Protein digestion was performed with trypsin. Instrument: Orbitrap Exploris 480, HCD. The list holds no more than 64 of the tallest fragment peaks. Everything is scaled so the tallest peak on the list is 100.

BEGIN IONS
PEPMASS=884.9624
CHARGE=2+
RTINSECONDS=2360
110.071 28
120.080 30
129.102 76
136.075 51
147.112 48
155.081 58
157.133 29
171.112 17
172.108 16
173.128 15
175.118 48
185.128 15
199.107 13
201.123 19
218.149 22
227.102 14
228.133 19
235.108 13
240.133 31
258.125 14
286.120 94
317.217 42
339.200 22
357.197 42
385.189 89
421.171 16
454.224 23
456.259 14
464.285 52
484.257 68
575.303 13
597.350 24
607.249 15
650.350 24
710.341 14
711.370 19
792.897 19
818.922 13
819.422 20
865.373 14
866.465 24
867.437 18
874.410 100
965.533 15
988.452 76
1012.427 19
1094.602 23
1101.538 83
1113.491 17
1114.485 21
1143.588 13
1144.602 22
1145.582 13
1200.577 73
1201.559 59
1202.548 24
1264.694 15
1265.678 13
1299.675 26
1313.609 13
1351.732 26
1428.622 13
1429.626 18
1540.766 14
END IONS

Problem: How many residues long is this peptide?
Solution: The peptide has 17 residues.

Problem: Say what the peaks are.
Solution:
  147.112 y1 +K
  218.149 y2 +A
  575.303 y5 +DIE
  874.410 y8 +PSD
  988.452 y9 +N
  1101.538 y10 +I
  1299.675 y12 +VV
  792.897 y15²⁺ +PGM
  185.128 b2 +AI
  339.200 b4 +PG
  129.102 y1-H2O
  201.123 y2-NH3
  157.133 a2
  286.120 PGM internal
  385.189 PGMV internal
  484.257 PGMVV internal

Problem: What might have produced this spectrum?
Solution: AIPGMVVINPSDDIEAK (0.99)

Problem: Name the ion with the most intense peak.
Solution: At m/z 874.410 the ion is y8, which denotes the last 8 residues (PSDDIEAK), charge 1+.

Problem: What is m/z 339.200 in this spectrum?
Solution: Ion: b4. m/z: 339.200. Corresponds to the first 4 residues (AIPG), charge 1+.